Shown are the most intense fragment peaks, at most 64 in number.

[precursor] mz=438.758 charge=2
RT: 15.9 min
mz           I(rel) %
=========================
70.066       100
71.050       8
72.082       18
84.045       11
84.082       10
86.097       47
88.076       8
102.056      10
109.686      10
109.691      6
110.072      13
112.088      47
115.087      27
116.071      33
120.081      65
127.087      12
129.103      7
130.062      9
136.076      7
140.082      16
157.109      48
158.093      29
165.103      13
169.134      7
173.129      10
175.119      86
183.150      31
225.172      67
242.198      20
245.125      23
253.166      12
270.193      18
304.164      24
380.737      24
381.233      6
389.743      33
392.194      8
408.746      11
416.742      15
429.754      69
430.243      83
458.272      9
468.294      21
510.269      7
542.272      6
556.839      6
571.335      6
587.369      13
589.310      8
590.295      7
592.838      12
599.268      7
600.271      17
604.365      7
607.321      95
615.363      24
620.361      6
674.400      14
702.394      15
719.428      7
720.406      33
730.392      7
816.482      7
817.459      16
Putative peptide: RIPTFSR, probability 0.99
Modifications: none | Monoisotopic mass: 875.4977 Da | Bonds covered: 6 of 6 | Protein's organism: Candidatus Nitrospira | Precursor neutral mass: 875.501 Da | Residues the ladder does not order: none
Annotated peaks: 175.119 -> y1 +R, 510.269 -> y4 +TFS, 607.321 -> y5 +P, 304.164 -> y5++, 720.406 -> y6 +I, 270.193 -> b2 +RI, 468.294 -> b4 +PT, 615.363 -> b5 +F, 702.394 -> b6 +S, 157.109 -> y1-H2O, 158.093 -> y1-NH3, 245.125 -> y2-NH3, 392.194 -> y3-NH3, 589.310 -> y5-H2O, 590.295 -> y5-NH3, 253.166 -> b2-NH3, 242.198 -> a2, 587.369 -> a5, 674.400 -> a6, 429.754 -> precursor-H2O++, 430.243 -> precursor-NH3++, 70.066 -> imm. P, 86.097 -> imm. L/I, 112.088 -> imm. R-NH3, 120.081 -> imm. F

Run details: Sample origin: Candidatus Nitrospira inopinata. The proteins underwent trypsin digestion. Acquired on Q Exactive HF with HCD.